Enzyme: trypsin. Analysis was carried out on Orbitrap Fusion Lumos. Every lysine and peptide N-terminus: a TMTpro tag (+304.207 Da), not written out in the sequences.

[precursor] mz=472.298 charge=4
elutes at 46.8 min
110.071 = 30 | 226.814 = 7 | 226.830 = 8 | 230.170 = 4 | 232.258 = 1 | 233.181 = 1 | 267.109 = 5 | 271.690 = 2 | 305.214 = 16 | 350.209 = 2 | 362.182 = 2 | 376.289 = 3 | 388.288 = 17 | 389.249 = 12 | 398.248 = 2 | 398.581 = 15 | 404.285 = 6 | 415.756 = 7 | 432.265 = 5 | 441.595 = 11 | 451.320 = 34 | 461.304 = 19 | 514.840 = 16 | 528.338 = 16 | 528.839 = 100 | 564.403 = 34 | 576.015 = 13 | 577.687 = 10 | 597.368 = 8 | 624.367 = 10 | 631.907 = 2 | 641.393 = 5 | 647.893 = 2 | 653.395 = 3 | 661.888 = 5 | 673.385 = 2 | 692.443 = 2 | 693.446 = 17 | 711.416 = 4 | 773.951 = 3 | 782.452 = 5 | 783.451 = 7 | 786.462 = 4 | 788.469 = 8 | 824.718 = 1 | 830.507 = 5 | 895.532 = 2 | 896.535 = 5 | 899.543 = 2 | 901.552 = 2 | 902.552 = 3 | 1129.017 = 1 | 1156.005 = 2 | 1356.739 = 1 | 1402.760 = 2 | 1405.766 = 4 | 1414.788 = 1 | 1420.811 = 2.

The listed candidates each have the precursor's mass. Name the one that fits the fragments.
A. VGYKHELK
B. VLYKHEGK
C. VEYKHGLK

A - VGYKHELK. Matched ions (b and y): 14 for A, 2 for B and 5 for C.

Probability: 0.99
Labelled peaks: 110.071 imm(H); 267.109 internal-HE; 305.214 intact tag; 376.289 a1; 398.581 b5^3; 404.285 b1; 415.756 y4^2; 441.595 b6^3; 451.320 y1; 461.304 b2; 528.839 b4^2; 564.403 y2; 597.368 b5^2; 624.367 b3; 631.907 y5^2; 653.395 internal-GYK; 661.888 b6^2; 693.446 y3; 830.507 y4